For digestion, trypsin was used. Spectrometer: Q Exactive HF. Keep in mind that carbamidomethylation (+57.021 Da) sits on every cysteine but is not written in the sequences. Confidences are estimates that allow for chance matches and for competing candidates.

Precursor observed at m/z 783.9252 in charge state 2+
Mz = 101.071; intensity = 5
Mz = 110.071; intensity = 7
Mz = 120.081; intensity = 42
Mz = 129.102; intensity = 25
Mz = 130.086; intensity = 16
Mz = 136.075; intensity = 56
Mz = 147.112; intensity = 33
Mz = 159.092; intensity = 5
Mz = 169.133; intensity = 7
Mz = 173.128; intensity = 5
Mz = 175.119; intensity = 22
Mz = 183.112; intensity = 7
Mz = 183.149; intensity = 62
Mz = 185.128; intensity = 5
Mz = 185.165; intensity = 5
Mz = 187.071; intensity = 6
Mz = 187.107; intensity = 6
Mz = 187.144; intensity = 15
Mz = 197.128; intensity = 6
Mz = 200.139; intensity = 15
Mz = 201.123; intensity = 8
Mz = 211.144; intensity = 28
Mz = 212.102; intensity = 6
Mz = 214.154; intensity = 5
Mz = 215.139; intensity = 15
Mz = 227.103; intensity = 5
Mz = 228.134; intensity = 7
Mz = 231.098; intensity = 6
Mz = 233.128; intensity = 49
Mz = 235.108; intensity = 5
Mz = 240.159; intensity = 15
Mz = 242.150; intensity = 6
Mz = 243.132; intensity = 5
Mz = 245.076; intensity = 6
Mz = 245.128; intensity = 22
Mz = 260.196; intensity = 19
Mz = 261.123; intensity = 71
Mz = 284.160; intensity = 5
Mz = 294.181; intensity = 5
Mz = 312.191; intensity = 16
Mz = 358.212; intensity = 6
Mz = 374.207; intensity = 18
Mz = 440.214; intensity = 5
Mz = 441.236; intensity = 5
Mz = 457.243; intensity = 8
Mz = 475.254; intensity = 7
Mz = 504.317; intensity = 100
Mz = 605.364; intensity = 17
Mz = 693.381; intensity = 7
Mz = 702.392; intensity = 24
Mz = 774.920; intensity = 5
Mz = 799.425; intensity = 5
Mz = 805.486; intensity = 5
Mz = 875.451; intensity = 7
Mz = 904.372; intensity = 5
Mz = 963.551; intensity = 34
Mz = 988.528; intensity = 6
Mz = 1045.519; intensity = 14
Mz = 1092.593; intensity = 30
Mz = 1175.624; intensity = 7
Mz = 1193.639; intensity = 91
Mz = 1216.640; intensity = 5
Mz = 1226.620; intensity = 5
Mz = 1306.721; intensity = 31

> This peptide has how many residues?
14 residues.

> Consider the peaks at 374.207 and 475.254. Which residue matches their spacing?
The gap comes to 101.047. The residue that fits is threonine (T), residue mass 101.048.

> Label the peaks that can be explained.
  147.112 y1 +K
  260.196 y2 +L
  504.317 y4 +PF
  605.364 y5 +T
  805.486 y7 +SL
  963.551 y9 +GT
  1092.593 y10 +E
  1193.639 y11 +T
  1306.721 y12 +I
  702.392 y13^2 +P
  261.123 b2 +YP
  374.207 b3 +I
  475.254 b4 +T
  129.102 y1-H2O
  130.086 y1-NH3
  1175.624 y11-H2O
  693.381 y13-H2O^2
  457.243 b4-H2O
  1045.519 b10-H2O
  233.128 a2
  774.920 precursor-H2O^2
  173.128 int. SL-CO
  183.112 int. SL-H2O
  183.149 int. PI-CO
  187.071 int. EG
  187.144 int. IT-CO
  197.128 int. IT-H2O
  201.123 int. SL
  211.144 int. PI
  215.139 int. IT
  231.098 int. TE
  245.128 int. PF
  294.181 int. PIT-H2O
  312.191 int. PIT
  358.212 int. PFL
  441.236 int. PITE
  120.081 imm. F
  136.075 imm. Y

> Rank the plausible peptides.
YPITEGTSLTPFLK
Match probability: 99%
Other contenders: nothing close

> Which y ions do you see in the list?
y1, y2, y4, y5, y7, y9, y10, y11, y12 and y13.

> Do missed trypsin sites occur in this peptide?
No.

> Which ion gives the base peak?
Peak at m/z 504.317, assigned y4: the last 4 residues (PFLK), charge 1+.

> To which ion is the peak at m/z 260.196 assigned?
Assignment for m/z 260.196: y2, i.e. the last 2 residues (LK), charge 1+.